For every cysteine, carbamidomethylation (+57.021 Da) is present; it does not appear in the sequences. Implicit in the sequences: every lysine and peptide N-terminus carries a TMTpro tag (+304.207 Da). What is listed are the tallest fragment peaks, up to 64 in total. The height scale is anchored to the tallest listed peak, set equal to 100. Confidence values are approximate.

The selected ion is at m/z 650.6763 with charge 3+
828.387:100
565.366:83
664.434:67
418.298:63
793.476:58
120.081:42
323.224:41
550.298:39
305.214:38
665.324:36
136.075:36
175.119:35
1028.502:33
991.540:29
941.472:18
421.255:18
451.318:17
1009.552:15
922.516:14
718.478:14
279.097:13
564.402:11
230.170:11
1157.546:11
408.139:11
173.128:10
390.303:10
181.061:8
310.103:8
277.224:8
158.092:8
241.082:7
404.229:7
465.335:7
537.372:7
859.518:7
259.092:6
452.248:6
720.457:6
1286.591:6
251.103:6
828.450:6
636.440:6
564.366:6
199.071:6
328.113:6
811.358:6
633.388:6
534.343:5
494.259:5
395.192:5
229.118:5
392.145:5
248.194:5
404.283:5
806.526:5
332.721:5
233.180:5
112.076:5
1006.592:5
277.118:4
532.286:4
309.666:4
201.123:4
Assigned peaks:
  828.387 y6
  565.366 b2
  664.434 b3
  418.298 b1
  793.476 b4
  120.081 imm. F
  550.298 y4
  305.214 cleaved tag
  665.324 y5
  136.075 imm. Y
  175.119 y1
  1028.502 y8
  991.540 b6-H2O
  941.472 y7
  421.255 y3
  1009.552 b6
  922.516 b5
  279.097 internal YD
  1157.546 y9
  408.139 internal YDE
  173.128 internal SI-CO
  390.303 a1
  158.092 y1-NH3
  241.082 internal EE-H2O
  404.229 y3-NH3
  537.372 a2
  259.092 internal EE
  1286.591 y10
  251.103 internal YD-CO
  636.440 a3
  811.358 y6-NH3
  229.118 internal VE
  392.145 internal DEF
  277.118 internal EF
  532.286 y4-H2O
  201.123 internal SI
Rank 1: IFVEESIYDEFVR
Confidence: 99%
PTMs: only the fixed ones
Mass error: -1.9 ppm
Observed mass: 1949.007 Da

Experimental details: Material from Homo sapiens was analysed. The proteins had been digested by trypsin. Precursors were fragmented using HCD; instrument: Orbitrap Exploris 480.